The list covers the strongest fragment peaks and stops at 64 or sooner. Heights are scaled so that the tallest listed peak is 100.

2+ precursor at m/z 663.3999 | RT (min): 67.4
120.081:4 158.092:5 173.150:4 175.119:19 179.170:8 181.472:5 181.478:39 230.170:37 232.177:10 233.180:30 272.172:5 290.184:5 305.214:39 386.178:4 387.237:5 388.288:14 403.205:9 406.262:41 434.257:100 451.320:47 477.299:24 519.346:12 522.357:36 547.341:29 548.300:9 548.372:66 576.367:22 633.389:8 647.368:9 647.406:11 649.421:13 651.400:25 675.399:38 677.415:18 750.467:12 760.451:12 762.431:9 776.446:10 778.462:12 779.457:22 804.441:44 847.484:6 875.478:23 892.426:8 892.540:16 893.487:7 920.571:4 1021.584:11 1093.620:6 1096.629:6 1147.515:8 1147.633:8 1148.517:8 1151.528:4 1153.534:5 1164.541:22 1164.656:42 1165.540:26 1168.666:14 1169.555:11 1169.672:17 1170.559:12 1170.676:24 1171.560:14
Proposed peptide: (+304.21)-EGALEAK(+304.21) 0.80 or something else 0.20
Neutral mass: 1324.785 Da
Fragment ions:
- 305.214: cleaved tag
- 406.262: a1
- 434.257: b1
- 451.320: y1
- 522.357: y2
- 633.389: y3-H2O
- 647.406: a4
- 651.400: y3
- 675.399: b4
- 776.446: a5
- 804.441: b5
- 847.484: a6
- 875.478: b6
- 892.540: y6

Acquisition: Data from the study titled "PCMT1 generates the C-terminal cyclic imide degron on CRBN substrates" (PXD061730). Organisms in this study: Homo sapiens and Mus musculus. Sample details: run type: fraction series; material: hippocampus; tmt channels: wild type and Crbn knockout mice (4 each); fraction: 14. The proteins had been digested by trypsin. Measured on Orbitrap Eclipse (HCD).